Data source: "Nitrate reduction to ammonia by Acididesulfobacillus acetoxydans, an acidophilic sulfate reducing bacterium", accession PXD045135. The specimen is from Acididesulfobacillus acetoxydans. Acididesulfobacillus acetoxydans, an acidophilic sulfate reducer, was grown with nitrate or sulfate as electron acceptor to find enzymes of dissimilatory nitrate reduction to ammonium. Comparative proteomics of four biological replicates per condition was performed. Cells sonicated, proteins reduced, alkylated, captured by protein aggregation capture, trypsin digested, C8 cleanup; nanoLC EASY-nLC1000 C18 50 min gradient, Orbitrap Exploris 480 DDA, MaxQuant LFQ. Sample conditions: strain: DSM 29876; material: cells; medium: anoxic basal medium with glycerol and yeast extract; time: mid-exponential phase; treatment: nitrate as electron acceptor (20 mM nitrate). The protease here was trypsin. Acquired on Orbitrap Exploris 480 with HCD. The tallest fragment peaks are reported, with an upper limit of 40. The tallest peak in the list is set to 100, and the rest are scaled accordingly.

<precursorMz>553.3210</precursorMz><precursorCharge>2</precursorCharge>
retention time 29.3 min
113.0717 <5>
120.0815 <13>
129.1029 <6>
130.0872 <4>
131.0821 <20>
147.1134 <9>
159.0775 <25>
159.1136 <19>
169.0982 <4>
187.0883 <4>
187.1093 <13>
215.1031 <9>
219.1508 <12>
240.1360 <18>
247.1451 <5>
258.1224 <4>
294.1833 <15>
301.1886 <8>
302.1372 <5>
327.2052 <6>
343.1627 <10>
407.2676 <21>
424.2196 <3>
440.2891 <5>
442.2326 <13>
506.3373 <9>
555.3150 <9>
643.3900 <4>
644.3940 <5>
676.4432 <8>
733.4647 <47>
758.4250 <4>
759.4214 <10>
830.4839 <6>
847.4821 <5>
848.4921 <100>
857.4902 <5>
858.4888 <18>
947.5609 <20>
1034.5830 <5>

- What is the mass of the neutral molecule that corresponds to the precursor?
  Applying (m/z − 1.00728) × 2 yields 1104.627 Da.

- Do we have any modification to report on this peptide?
  No, nothing to report.

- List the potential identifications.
  ASVDGGLVLFK 0.99

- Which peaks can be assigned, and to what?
  imm. F at 120.0815; y1-H2O at 129.1029; y1-NH3 at 130.0872; a2 at 131.0821; y1 at 147.1134; b2 at 159.0775; internal-SV-CO at 159.1136; internal-SV-H2O at 169.0982; internal-SV at 187.1093; internal-VD at 215.1031; b3-H2O at 240.1360; y2 at 294.1833; internal-SVD at 302.1372; internal-GGLV at 327.2052; internal-DGGL at 343.1627; y3 at 407.2676; y4 at 506.3373; y6 at 676.4432; y7 at 733.4647; y8-H2O at 830.4839; y8 at 848.4921; y9 at 947.5609

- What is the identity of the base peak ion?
  The ion at m/z 848.4921 is y8, corresponding to the last 8 residues (DGGLVLFK), charge 1+.

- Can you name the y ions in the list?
  y1, y2, y3, y4, y6, y7, y8 and y9.

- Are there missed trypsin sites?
  None present.

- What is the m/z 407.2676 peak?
  That's y3 at m/z 407.2676, in other words the last 3 residues (LFK), charge 1+.